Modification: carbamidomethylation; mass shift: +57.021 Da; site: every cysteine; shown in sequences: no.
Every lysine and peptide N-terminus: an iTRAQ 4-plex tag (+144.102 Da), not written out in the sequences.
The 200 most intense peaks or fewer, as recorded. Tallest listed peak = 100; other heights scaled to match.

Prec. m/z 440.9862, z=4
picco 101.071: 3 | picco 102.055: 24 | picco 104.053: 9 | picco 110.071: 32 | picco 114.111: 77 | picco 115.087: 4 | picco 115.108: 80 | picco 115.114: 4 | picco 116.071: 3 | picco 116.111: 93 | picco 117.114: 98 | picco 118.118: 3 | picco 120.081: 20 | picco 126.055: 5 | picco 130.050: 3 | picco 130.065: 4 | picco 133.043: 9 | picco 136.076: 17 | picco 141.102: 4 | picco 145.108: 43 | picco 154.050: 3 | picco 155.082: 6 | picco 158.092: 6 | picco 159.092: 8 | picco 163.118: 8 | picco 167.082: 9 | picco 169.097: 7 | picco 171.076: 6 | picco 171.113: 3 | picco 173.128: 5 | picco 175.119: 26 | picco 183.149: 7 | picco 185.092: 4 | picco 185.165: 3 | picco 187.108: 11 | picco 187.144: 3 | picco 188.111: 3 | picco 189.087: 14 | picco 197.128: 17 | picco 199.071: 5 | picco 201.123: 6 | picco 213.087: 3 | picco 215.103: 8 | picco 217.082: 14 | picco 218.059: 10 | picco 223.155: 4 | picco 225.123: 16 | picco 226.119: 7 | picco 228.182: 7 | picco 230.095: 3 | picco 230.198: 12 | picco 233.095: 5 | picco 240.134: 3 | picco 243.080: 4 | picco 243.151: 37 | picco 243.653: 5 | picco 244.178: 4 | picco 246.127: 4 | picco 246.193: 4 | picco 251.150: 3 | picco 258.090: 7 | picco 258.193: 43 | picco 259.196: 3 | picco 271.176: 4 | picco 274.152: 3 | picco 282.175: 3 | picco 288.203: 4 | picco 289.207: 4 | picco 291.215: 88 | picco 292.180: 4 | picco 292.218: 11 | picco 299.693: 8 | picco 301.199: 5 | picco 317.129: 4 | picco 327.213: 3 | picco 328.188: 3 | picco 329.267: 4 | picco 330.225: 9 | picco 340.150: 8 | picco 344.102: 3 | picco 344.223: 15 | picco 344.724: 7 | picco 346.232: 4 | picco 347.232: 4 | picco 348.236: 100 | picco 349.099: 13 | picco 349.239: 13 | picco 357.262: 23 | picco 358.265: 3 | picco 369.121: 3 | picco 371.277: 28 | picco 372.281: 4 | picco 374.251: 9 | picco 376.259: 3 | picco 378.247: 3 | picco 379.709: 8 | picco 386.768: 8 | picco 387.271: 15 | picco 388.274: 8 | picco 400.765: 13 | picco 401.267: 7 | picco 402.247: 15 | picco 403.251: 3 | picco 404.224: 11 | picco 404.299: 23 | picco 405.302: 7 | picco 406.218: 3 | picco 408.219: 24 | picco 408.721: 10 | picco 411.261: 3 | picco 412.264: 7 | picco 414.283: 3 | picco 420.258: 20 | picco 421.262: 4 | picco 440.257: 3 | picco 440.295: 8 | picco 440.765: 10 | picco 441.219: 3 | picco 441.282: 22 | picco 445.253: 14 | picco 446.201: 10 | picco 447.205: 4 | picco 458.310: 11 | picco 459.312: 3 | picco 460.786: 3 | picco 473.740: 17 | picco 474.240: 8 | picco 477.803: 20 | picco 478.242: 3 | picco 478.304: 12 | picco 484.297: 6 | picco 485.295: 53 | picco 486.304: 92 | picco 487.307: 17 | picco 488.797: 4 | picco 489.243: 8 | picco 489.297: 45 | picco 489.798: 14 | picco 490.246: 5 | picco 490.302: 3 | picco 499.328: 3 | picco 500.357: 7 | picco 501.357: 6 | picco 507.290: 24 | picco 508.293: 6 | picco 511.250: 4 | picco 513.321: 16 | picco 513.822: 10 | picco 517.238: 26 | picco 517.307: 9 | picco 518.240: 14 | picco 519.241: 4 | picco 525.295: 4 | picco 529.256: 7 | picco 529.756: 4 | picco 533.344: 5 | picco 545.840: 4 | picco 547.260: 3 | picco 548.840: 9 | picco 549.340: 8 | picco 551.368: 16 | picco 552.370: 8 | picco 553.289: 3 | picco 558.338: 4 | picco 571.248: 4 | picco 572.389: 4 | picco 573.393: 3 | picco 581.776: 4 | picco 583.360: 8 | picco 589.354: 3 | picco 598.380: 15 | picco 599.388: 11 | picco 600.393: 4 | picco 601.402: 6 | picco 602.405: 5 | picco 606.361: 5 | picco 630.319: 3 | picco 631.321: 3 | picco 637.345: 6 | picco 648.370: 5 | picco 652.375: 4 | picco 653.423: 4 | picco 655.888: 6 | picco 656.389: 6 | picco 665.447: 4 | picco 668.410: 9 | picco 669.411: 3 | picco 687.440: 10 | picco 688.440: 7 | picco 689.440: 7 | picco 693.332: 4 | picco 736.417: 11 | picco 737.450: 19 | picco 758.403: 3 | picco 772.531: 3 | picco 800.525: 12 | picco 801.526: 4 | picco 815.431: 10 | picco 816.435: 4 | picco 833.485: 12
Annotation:
- 348.236: y2
- 117.114: reporter
- 116.111: reporter
- 486.304: b3
- 291.215: y1
- 115.108: reporter
- 114.111: reporter
- 485.295: y3
- 145.108: tag ion
- 258.193: b1
- 243.151: y3 2+
- 110.071: imm(H)
- 102.055: imm(E)
- 408.219: y6 2+
- 357.262: b2
- 473.740: y7 2+
- 487.307: b3 M+1
- 598.380: y4
- 189.087: internal SE-CO
- 217.082: internal SE
- 349.099: internal MGC
- 349.239: y2 M+1
- 230.198: a1
- 458.310: a3
- 599.388: y4 M+1
- 292.218: y1 M+1
- 218.059: internal GC
- 815.431: y6
- 408.721: y6 2+ M+1
- 133.043: imm(C(cam))
- 668.410: b5-H2O
- 330.225: y2-H2O
- 104.053: imm(M)
- 474.240: y7 2+ M+1
- 299.693: y4 2+
- 379.709: y5 2+
- 529.256: y8-H2O 2+
- 201.123: internal IS
- 199.071: internal SE-H2O
- 243.653: y3 2+ M+1
- 173.128: internal IS-CO
- 529.756: y8-H2O 2+ M+1
- 581.776: y9 2+
- 816.435: y6 M+1
- 115.114: reporter
- 329.267: a2
- 223.155: internal LH-CO
- 600.393: y4 M+2
- 669.411: b5-H2O M+1
- 358.265: b2 M+1
- 459.312: a3 M+1
- 259.196: b1 M+1
- 251.150: internal LH
- 118.118: reporter M+1
- 758.403: y5
ID: LVEISEMGCLHGK - near certain
Modified residues: only the fixed ones
Theoretical neutral mass: 1759.9204 Da
Error: -2.7 ppm
Explained intensity: 53%
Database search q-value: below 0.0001
Organism: Mus musculus
Order taken from the database: S5-E6

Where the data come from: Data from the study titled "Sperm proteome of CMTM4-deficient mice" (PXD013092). Taxon: Mus musculus. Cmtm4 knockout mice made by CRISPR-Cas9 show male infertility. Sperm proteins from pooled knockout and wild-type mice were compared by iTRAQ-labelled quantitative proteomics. Sample conditions: material: sperm; itraq mix: Cmtm4 knockout and wild type. The digesting enzyme was trypsin. The instrument in this experiment was Q Exactive.